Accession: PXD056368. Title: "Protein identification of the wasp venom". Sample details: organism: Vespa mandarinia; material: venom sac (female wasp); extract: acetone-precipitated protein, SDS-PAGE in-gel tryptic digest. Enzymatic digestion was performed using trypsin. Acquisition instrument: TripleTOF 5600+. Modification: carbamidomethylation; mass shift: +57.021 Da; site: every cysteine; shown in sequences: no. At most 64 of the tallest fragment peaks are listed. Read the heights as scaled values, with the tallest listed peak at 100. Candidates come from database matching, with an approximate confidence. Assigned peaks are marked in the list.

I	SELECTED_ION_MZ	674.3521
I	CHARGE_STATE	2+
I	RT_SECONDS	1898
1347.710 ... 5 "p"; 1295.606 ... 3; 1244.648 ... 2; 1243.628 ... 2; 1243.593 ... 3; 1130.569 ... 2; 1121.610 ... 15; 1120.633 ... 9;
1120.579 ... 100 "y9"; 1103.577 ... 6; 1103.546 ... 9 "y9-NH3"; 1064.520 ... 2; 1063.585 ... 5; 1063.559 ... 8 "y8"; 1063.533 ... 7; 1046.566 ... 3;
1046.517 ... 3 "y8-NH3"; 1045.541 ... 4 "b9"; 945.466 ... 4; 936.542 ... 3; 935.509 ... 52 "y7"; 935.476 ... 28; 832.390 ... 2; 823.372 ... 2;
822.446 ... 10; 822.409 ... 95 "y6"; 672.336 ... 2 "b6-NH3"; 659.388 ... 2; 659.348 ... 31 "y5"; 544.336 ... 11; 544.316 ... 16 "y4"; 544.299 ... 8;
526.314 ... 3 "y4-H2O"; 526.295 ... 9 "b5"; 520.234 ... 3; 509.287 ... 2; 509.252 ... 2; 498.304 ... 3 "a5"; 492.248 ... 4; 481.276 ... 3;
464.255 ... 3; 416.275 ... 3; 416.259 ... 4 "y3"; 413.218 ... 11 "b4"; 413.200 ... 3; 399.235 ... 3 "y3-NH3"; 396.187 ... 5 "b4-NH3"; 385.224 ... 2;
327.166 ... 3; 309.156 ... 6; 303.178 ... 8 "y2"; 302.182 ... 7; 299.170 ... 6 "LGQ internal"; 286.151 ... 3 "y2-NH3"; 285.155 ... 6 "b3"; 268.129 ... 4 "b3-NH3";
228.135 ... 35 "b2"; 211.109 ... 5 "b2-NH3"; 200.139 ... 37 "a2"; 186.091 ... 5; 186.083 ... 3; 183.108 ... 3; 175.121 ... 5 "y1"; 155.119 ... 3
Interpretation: NLGQIYDQIQR [confident, 99%]
Modifications: none | Error: -3.4 ppm | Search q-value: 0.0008 | Neutral mass: 1346.690 Da | Stretches of unproven order: N1-L2